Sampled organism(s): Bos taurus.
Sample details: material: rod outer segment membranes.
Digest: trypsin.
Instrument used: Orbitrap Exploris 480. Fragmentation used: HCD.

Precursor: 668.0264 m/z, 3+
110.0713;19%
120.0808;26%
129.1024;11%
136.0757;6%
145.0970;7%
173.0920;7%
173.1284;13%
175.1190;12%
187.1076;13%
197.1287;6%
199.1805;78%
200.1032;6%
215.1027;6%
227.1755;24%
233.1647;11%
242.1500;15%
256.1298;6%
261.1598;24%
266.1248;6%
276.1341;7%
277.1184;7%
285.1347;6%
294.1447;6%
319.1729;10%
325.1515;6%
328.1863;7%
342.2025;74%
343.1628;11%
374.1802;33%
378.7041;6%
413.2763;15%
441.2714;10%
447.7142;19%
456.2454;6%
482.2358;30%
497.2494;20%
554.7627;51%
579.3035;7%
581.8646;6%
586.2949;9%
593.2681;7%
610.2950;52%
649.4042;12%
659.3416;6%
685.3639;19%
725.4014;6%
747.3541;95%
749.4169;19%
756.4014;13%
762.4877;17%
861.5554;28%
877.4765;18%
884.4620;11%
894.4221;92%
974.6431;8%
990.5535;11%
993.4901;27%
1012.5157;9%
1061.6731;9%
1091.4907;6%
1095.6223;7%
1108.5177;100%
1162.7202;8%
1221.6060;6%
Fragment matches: {"imm. F": 120.0808, "y6": 749.4169, "b6": 685.3639, "y7": 877.4765, "b7": 756.4014, "y1": 175.1190, "y8": 990.5535, "b8": 884.4620, "b9": 1012.5157, "b5": 586.2949, "y4": 579.3035, "b5-17^2": 285.1347, "b7^2": 378.7041}
Suggested sequence: RQAETVAQQLQGLAFWR
Conf.: probable
Runners-up: none
PTMs: none
Precursor error: +1.5 ppm
Bond coverage: 9 of 16
Protein: Protein tweety homolog 1 (TTYH1, Q2KJ98)
Residues: 177-193
Neutral mass: 2001.057 Da